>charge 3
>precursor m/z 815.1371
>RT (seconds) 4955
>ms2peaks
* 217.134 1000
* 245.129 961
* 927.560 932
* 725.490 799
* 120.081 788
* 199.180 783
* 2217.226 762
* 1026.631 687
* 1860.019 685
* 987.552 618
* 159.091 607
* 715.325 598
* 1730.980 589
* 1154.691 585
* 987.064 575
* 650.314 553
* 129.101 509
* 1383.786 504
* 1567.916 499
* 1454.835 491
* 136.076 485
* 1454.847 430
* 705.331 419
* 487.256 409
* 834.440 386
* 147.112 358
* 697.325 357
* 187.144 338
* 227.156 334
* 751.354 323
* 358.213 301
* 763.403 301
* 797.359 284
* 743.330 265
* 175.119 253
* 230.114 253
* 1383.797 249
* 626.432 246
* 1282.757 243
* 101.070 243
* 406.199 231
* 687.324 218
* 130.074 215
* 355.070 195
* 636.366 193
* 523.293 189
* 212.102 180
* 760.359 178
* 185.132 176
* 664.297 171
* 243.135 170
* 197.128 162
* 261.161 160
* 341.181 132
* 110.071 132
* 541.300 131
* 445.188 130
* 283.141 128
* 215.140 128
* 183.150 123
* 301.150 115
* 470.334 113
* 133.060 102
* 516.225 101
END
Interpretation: LIPFLEYLATQQVSDVRPILK - 0.99
Elemental formula: C115H187N27O31
Precursor mass error: +0.3 ppm
Intensity explained: 65%
Backbone bonds with an ion: 15 of 20
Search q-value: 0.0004
Observed mass: 2442.389 Da
Interpreted peaks: y1 (147.112), y3 2+ (187.144), y4 (470.334), y5 (626.432), y8 (927.560), y9 (1026.631), y10 (1154.691), y11 (1282.757), y12 (1383.797), y13 (1454.835), y14 (1567.916), y15 (1730.980), y16 (1860.019), y17 2+ (987.064), y19 (2217.226), y1-H2O (129.101), y4-NH3 2+ (227.156), a2 (199.180), internal TQ-H2O (212.102), internal LE-CO (215.140), internal PF-CO (217.134), internal TQ (230.114), internal LE (243.135), internal PF (245.129), internal FL (261.161), internal ATQ-H2O (283.141), internal ATQ (301.150), internal IPF (358.213), internal LEY (406.199), internal PFLE (487.256), internal PFLEY (650.314), internal PFLEYL (763.403), imm. Q (101.070), imm. F (120.081), imm. Y (136.076)

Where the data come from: Protein cleavage by trypsin.